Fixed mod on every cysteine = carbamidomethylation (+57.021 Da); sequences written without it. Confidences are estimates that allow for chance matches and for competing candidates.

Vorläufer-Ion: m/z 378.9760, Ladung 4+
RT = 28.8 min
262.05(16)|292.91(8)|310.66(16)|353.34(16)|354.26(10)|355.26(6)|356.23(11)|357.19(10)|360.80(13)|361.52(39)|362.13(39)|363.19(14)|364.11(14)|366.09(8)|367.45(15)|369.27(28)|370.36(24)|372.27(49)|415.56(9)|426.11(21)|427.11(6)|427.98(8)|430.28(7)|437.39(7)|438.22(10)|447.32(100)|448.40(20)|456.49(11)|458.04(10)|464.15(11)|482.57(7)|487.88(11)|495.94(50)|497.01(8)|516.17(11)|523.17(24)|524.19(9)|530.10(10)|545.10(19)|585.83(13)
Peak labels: 447.32 y8(2+) | 495.94 y9(2+) | 426.11 b4 | 523.17 b5 | 585.83 b11(2+) | 427.11 b4 isotope | 524.19 b5 isotope
Candidate: KPEAPPPKVPEVPK
Match probability: 0.95
Monoisotopic mass: 1511.8712 Da; Error: +2.5 ppm; Share of listed intensity explained: 31%; Bond coverage: 4 of 13; Precursor neutral mass: 1511.875 Da

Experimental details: The protein sample was treated with trypsin for digestion. Precursor fragmentation: CID. Fragment tolerance: 0.5 m/z.